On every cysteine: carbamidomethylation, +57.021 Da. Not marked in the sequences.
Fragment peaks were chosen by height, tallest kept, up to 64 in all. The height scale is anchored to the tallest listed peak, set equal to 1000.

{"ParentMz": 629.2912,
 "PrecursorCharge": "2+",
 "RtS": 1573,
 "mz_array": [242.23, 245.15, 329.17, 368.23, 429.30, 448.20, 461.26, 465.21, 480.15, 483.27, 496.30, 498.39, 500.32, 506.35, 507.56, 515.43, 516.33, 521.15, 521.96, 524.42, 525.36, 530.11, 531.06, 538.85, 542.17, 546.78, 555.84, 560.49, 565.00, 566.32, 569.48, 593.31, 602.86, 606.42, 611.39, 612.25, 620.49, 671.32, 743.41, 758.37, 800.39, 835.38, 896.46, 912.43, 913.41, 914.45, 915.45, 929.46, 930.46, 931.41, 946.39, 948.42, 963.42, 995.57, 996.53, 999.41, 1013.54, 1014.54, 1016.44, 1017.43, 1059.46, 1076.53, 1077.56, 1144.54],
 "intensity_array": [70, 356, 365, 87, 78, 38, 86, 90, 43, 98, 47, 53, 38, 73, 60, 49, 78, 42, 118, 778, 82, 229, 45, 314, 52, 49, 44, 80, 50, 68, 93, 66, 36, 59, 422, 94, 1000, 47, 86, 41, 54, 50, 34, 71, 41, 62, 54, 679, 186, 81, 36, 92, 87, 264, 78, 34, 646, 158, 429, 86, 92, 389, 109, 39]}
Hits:
- IKSGNENGEFY (confidence 99%)
Modified residues: none; Chemical formula: C55H80N14O20; Calculated mass: 1256.5673 Da; Intensity explained: 49%; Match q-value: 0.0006; Organism: Homo sapiens; Precursor neutral mass: 1256.568 Da; Peptide ends: one end was not made by the enzyme; Stretches of unproven order: S3-N5, E6-N7
Fragment ions: 329.17 = y_2, 758.37 = y_6, 1016.44 = y_9, 1144.54 = y_10, 242.23 = b_2, 500.32 = b_5, 743.41 = b_7, 800.39 = b_8, 465.21 = b_9 2+, 1076.53 = b_10, 538.85 = b_10 2+, 999.41 = y_9-NH3, 368.23 = b_4-H2O, 483.27 = b_5-NH3, 611.39 = b_6-H2O, 1059.46 = b_10-NH3, 929.46 = y_8 or b_9, 620.49 = precursor-H2O 2+, 612.25 = b_6-H2O iso1, 1017.43 = y_9 iso1, 1077.56 = b_10 iso1

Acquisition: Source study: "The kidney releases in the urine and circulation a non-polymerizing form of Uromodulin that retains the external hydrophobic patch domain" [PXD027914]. The sample under study is from Homo sapiens. The sample: method: Orbitrap Fusion Lumos, chymotrypsin digest, CID. Enzyme: chymotrypsin. The method of fragmentation was CID. Low-resolution MS/MS; allow 0.5 m/z on fragment masses.